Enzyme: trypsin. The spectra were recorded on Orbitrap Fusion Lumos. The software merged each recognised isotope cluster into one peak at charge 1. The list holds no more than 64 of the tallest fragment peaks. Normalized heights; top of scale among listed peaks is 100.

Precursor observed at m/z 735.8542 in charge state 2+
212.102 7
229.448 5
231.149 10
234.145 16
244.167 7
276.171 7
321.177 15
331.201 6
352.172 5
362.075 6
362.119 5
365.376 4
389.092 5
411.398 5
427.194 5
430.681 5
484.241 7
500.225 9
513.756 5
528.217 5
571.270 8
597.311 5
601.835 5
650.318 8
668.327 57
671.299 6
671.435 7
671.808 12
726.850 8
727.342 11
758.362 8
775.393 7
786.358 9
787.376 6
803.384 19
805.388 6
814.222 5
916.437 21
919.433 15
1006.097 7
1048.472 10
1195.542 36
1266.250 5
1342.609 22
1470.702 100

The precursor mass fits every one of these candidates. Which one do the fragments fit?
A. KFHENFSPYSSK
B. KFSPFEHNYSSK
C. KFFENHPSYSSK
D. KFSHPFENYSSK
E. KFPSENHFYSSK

KFFENHPSYSSK, labeled C. b and y ions matched in the spectrum: 9 for A, 7 for B, 13 for C, 8 for D and 8 for E.

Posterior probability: 99%
Fragment annotation:
y2+ 234.145
b2+ 276.171
y3+ 321.177
y4+ 484.241
y5+ 571.270
y6-H2O+ 650.318
y6+ 668.327
y11++ 671.808
precursor-H2O++ 726.850
precursor-NH3++ 727.342
a6+ 775.393
b6-NH3+ 786.358
y7-H2O+ 787.376
b6+ 803.384
y7+ 805.388
y8+ 919.433
y9+ 1048.472
y10+ 1195.542
y11+ 1342.609
precursor+ 1470.702